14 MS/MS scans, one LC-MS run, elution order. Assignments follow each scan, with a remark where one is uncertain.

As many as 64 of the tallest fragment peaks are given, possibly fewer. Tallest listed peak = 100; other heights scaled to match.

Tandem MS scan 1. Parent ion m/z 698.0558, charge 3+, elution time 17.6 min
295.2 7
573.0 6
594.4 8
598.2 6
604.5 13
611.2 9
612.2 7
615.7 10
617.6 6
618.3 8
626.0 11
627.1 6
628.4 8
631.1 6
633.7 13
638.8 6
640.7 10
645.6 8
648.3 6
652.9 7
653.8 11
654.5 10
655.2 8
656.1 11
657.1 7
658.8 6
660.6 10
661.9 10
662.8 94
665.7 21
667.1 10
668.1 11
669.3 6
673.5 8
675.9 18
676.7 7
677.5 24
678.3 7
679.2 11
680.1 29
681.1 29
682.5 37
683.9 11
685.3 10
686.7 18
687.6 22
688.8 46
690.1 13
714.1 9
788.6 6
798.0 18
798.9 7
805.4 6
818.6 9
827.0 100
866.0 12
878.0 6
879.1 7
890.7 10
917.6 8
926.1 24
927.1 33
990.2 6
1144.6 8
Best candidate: IQAK[+57.0215]PKPKPNQNLSEASGK - 0.35; or something unlisted - 0.65
Measured neutral mass: 2091.146 Da
Ion assignments: 295.2 = b(3)-H2O; 573.0 = y(11)²⁺; 660.6 = y(18)³⁺; 685.3 = y(13)²⁺; 798.0 = y(15)²⁺; 805.4 = y(8); 866.0 = b(15)²⁺; 890.7 = y(16)²⁺; 926.1 = y(17)²⁺; 990.2 = y(18)²⁺; 1144.6 = y(11)

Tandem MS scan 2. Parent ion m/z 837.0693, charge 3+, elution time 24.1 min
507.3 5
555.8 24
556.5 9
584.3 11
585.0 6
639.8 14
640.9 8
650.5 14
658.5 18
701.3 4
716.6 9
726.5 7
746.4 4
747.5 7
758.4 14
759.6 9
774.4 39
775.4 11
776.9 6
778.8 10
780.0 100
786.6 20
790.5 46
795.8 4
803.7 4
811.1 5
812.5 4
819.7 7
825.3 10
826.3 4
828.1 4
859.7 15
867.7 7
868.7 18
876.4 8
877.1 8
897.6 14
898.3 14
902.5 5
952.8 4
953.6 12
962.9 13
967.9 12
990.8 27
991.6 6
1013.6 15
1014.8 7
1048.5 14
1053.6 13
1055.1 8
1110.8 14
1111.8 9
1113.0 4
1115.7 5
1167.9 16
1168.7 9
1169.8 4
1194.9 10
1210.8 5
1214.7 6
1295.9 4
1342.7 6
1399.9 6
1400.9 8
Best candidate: GDTGAKGEP[+15.9949]GATGVQGPP[+15.9949]GPAGEEGKR - 0.35; or something unlisted - 0.65
Measured neutral mass: 2508.186 Da
Ion assignments: 639.8 = y(13)-H2O²⁺; 658.5 = y(6)-NH3; 716.6 = b(8); 726.5 = y(15)²⁺; 780.0 = y(25)³⁺; 868.7 = b(10)-H2O; 897.6 = y(19)²⁺; 990.8 = y(21)²⁺; 1013.6 = y(10); 1014.8 = y(10) isotope; 1110.8 = y(11); 1111.8 = y(11) isotope; 1115.7 = b(13); 1167.9 = y(12); 1214.7 = b(14); 1295.9 = y(13); 1342.7 = b(15); 1399.9 = b(16)

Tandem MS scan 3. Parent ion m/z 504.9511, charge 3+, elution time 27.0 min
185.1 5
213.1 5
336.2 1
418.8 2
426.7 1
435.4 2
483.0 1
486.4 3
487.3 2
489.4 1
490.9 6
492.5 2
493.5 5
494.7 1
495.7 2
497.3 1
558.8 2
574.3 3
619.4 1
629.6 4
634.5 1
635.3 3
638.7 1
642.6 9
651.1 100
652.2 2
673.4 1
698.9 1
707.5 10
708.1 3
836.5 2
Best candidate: unidentified
Measured neutral mass: 1511.831 Da

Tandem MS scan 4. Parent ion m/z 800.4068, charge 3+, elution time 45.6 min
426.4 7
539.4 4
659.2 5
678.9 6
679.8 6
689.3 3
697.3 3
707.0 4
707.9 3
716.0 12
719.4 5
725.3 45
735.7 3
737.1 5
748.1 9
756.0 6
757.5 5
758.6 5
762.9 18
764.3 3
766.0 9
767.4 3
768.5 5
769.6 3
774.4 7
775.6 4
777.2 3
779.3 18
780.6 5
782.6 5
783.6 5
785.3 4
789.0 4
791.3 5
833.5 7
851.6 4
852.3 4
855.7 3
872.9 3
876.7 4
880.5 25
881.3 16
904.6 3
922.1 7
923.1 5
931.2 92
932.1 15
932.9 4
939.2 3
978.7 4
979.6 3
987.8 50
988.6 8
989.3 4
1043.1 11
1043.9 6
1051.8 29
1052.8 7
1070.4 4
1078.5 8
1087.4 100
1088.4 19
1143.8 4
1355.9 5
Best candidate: ILAQITGTEHLTESE[+57.0215]NDNTKK - 0.20; or ILAQITGTEH[+57.0215]LTESENDNTKK - 0.20; or ILAQITGTEHLTE[+57.0215]SENDNTKK - 0.15; or ILAQITGTEHLTESENDNTK[+57.0215]K - 0.05; or something unlisted - 0.40
Measured neutral mass: 2398.199 Da
Ion assignments, taking the likeliest candidate: 426.4 = b(4); 539.4 = b(5); 697.3 = b(7); 719.4 = y(6); 725.3 = y(19)³⁺; 737.1 = y(12)²⁺; 748.1 = b(14)²⁺; 762.9 = y(20)³⁺; 880.5 = y(15)²⁺; 931.2 = y(16)²⁺; 987.8 = y(17)²⁺; 1051.8 = y(18)²⁺; 1078.5 = y(19)-NH3²⁺ or y(19)-H2O²⁺; 1087.4 = y(19)²⁺; 1143.8 = y(20)²⁺

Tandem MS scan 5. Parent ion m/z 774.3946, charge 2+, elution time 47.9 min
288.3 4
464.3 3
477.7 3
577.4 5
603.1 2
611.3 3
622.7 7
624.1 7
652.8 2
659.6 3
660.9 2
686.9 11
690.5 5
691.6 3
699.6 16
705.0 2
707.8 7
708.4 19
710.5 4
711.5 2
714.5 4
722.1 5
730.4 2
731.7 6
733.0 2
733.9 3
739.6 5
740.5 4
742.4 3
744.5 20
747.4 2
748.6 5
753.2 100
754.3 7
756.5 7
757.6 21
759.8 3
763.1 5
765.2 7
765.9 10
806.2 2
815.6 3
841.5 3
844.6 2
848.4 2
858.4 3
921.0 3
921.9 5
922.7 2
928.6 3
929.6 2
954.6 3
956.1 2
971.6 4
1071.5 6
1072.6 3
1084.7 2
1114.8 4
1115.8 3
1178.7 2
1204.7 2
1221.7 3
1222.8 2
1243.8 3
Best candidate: NLVHIITHGEEK[+43.0058]D - 0.90
Species: Mus musculus; Measured neutral mass: 1546.775 Da
Ion assignments: 288.3 = y(2)-NH3; 464.3 = b(4); 577.4 = b(5); 690.5 = b(6); 691.6 = b(6) isotope; 757.6 = y(6); 841.5 = y(7)-NH3; 858.4 = y(7); 928.6 = b(8); 929.6 = b(8) isotope; 954.6 = y(8)-NH3; 971.6 = y(8); 1084.7 = y(9); 1114.8 = b(10); 1115.8 = b(10) isotope; 1204.7 = y(10)-NH3; 1221.7 = y(10); 1222.8 = y(10) isotope; 1243.8 = b(11)

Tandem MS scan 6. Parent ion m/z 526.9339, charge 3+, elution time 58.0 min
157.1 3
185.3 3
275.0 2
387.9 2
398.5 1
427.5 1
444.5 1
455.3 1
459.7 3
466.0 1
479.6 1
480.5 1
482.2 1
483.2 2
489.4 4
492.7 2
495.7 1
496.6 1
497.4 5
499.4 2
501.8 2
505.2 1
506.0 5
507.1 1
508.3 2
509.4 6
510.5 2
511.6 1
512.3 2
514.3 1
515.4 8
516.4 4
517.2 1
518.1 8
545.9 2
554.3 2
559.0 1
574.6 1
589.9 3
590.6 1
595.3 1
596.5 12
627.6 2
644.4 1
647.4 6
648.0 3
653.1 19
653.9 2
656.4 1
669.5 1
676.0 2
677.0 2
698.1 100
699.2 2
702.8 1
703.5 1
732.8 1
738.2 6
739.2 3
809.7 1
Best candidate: AITDAAMMAE[+57.0215]ELKK - 0.25; or AITDAAMM[+57.0215]AEELKK - 0.20; or AITDAAM[+57.0215]MAEELKK - 0.10; or AITDAAMMAEE[+57.0215]LKK - 0.10; or something unlisted - 0.35
Measured neutral mass: 1577.780 Da
Ion assignments, taking the likeliest candidate: 157.1 = a(2); 185.3 = b(2); 275.0 = y(2); 589.9 = y(10)²⁺; 596.5 = b(11)²⁺; 647.4 = y(11)²⁺; 653.1 = b(12)²⁺; 698.1 = y(12)²⁺

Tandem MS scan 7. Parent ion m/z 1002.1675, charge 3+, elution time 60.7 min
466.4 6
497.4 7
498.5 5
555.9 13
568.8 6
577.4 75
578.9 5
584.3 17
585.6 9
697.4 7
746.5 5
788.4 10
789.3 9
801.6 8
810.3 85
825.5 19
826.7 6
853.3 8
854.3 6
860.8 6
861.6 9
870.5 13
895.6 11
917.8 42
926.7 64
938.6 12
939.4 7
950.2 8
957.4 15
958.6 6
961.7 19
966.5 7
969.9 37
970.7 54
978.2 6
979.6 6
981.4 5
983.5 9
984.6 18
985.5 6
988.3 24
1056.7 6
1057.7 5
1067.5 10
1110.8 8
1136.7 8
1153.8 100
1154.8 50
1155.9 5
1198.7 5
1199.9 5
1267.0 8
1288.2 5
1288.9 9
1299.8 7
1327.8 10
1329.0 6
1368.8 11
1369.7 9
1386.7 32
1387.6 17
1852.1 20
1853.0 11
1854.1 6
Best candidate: EAGTAPAKEEDEASPPSALPPGLGSR[+0.9840]ALER - 0.40; or something unlisted - 0.60
Measured neutral mass: 3003.481 Da
Ion assignments: 577.4 = y(11)²⁺; 810.3 = y(16)²⁺; 825.5 = b(17)-H2O²⁺; 917.8 = b(19)-H2O²⁺; 926.7 = b(19)²⁺; 984.6 = b(10); 985.5 = b(10) isotope; 1056.7 = y(10); 1136.7 = y(11)-NH3; 1153.8 = y(11); 1154.8 = y(11) isotope; 1267.0 = y(12); 1288.2 = y(25)²⁺; 1299.8 = b(13); 1368.8 = b(14)-H2O; 1369.7 = b(14)-H2O isotope; 1386.7 = b(14); 1387.6 = b(14) isotope; 1852.1 = b(19); 1853.0 = b(19) isotope

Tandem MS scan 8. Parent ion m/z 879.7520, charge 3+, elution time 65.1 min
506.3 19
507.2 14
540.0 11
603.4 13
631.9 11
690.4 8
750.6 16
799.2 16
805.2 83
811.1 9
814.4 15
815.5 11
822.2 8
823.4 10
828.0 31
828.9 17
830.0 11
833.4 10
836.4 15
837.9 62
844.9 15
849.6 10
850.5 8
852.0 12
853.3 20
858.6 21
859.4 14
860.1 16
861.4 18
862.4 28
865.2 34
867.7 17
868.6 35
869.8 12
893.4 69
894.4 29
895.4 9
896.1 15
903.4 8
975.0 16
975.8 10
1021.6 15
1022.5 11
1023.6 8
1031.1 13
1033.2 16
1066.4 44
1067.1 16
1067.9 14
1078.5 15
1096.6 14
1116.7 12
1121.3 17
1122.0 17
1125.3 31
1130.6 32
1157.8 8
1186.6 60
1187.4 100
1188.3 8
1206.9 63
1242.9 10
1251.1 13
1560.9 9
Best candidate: unknown
Measured neutral mass: 2636.234 Da

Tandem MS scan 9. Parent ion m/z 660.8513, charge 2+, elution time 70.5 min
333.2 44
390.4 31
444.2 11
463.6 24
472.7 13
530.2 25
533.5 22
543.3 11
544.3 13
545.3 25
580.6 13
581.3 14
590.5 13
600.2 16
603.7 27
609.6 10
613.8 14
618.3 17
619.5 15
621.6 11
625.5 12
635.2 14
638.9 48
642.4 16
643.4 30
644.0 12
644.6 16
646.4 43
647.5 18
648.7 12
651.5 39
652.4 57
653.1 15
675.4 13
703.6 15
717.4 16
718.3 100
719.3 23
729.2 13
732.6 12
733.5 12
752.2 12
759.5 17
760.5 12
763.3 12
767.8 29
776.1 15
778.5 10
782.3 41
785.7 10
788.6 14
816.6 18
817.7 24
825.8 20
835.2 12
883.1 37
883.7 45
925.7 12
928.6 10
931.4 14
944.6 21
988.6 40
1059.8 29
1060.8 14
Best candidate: NFDK[+57.0215]ILAEWK - 0.70; or something unlisted - 0.30
Measured neutral mass: 1319.688 Da
Ion assignments: 333.2 = y(2); 444.2 = y(3)-H2O; 533.5 = y(4); 544.3 = b(4)-H2O; 545.3 = b(4)-NH3; 646.4 = y(5); 647.5 = y(5) isotope; 651.5 = prec-H2O²⁺; 675.4 = b(5); 759.5 = y(6); 788.6 = b(6); 944.6 = y(7); 988.6 = b(8); 1059.8 = y(8); 1060.8 = y(8) isotope

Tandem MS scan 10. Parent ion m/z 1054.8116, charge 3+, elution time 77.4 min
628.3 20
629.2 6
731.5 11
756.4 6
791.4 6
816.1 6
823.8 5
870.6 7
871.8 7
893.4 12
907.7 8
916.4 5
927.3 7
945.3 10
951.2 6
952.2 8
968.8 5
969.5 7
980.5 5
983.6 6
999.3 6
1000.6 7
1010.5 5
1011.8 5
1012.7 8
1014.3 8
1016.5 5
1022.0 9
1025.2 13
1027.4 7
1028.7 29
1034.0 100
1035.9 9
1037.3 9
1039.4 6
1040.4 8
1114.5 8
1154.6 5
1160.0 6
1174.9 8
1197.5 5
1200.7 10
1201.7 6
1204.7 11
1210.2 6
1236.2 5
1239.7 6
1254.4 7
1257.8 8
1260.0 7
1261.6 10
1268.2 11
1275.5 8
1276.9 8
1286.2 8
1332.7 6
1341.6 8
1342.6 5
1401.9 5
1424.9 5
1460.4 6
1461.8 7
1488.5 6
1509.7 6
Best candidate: [+57.0215]-LTEDEVEKLM[+15.9949]AGQEDSNGC[+57.0215]INYEAFVK - 0.15; or LTED[+57.0215]EVEKLM[+15.9949]AGQEDSNGC[+57.0215]INYEAFVK - 0.10; or LTEDE[+57.0215]VEKLM[+15.9949]AGQEDSNGC[+57.0215]INYEAFVK - 0.05; or LTE[+57.0215]DEVEKLM[+15.9949]AGQEDSNGC[+57.0215]INYEAFVK - 0.05; or something unlisted - 0.65
Measured neutral mass: 3161.413 Da
Ion assignments, taking the likeliest candidate: 756.4 = y(6); 870.6 = y(7); 1010.5 = b(18)²⁺; 1025.2 = y(18)²⁺; 1114.5 = b(9); 1200.7 = y(10); 1201.7 = y(10) isotope; 1210.2 = y(21)²⁺; 1261.6 = b(10); 1332.7 = b(11)

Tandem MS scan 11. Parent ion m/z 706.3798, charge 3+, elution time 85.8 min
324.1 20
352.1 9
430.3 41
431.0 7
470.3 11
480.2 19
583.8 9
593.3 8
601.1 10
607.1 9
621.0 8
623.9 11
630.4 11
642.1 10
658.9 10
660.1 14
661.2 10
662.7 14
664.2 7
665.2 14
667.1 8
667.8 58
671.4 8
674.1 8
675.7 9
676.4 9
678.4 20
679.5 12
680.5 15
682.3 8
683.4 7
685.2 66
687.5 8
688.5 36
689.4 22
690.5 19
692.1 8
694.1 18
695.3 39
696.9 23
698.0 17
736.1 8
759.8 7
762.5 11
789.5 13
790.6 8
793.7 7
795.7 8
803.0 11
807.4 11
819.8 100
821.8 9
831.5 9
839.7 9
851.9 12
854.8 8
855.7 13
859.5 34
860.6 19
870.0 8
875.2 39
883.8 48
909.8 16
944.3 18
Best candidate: [+57.0215]-FFQPVLKPMLPPDAFQGK - 0.70; or something unlisted - 0.30
Measured neutral mass: 2116.118 Da
Ion assignments: 352.1 = b(2); 430.3 = y(8)²⁺; 480.2 = b(3); 601.1 = y(11)²⁺; 621.0 = b(10)-H2O²⁺; 665.2 = y(12)²⁺ or y(6); 676.4 = b(5); 678.4 = b(11)²⁺; 762.5 = y(7); 789.5 = b(6); 790.6 = b(6) isotope; 819.8 = y(15)²⁺ or b(14)²⁺; 859.5 = y(8); 860.6 = y(8) isotope; 883.8 = y(16)²⁺

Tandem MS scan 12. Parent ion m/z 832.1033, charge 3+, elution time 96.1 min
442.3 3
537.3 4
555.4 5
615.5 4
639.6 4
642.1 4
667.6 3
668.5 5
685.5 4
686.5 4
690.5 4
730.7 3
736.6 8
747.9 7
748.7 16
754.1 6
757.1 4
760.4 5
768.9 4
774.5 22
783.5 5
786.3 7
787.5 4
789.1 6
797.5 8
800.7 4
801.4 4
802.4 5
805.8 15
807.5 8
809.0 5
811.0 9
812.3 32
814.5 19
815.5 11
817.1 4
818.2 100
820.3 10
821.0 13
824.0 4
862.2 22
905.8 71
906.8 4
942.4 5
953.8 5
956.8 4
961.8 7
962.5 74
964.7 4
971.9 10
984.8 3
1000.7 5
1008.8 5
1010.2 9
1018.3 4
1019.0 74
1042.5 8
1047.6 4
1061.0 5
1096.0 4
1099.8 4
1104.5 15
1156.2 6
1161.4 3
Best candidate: SSLK[+43.0058]LLSNLFANYAGADAPADKGK - 0.45; or [+43.0058]-SSLKLLSNLFANYAGADAPADKGK - 0.40
Species: Mus musculus; Measured neutral mass: 2493.288 Da
Ion assignments, taking the likeliest candidate: 615.5 = y(6); 685.5 = b(6); 686.5 = y(7); 736.6 = y(21)³⁺; 748.7 = y(15)²⁺; 774.5 = b(14)-H2O²⁺ or y(22)³⁺; 801.4 = y(8); 812.3 = b(15)²⁺; 862.2 = y(17)²⁺; 905.8 = y(18)²⁺; 1019.0 = y(20)²⁺; 1104.5 = y(21)²⁺

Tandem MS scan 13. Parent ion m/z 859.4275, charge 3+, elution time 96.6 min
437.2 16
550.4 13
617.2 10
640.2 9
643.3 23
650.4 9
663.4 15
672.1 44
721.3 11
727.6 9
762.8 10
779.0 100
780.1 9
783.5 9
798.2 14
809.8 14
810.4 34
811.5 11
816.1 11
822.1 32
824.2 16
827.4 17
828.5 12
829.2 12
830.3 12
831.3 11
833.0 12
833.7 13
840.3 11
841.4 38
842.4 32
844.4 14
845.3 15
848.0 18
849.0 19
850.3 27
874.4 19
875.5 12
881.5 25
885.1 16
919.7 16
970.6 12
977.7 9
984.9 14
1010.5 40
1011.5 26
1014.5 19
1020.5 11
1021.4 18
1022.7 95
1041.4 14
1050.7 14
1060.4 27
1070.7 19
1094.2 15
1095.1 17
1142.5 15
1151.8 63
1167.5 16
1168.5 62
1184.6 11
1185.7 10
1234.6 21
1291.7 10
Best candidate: IEFSK[+57.0215]EQQEDFKEAFLLFDR - 0.40; or IEFSKE[+57.0215]QQEDFKEAFLLFDR - 0.20; or IEFSKEQQED[+57.0215]FKEAFLLFDR - 0.05; or something unlisted - 0.35
Measured neutral mass: 2575.261 Da
Ion assignments, taking the likeliest candidate: 437.2 = y(3); 550.4 = y(4); 643.3 = y(10)²⁺; 663.4 = y(5); 779.0 = y(18)³⁺; 810.4 = y(6); 811.5 = y(6) isotope; 822.1 = y(19)³⁺; 881.5 = y(7); 1010.5 = y(8); 1011.5 = y(8) isotope; 1050.7 = y(16)²⁺; 1070.7 = b(17)²⁺; 1094.2 = y(17)²⁺; 1167.5 = y(18)²⁺; 1291.7 = b(10)

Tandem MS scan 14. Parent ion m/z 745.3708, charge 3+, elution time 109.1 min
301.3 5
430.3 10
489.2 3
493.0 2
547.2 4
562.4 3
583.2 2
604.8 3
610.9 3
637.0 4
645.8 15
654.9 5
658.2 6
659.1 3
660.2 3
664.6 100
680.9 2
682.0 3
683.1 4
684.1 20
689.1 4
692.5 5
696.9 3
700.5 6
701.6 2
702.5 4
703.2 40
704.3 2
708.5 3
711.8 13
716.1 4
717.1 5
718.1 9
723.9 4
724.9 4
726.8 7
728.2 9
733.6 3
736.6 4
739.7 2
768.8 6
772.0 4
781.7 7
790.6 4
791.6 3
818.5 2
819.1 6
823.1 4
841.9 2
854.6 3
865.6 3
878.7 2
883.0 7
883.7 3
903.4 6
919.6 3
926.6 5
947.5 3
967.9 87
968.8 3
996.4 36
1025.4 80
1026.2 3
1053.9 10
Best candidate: none found
Measured neutral mass: 2233.091 Da

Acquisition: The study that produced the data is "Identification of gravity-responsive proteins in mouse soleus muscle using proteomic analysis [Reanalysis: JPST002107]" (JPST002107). The sample was obtained from Mus musculus. Soleus muscle proteins, apparently split into soluble and insoluble fractions, tryptic digestion, LC-MS/MS data-dependent acquisition on LTQ Orbitrap Elite; Mascot search against UniProt, 1% FDR; label-free quantification in Progenesis. Sample details: strain: C57BL/6J; material: soleus muscle; treatment: hypergravity. For digestion, trypsin was used. Spectra were acquired on LTQ Orbitrap Elite. Expect fragment mass errors of up to 0.5 m/z.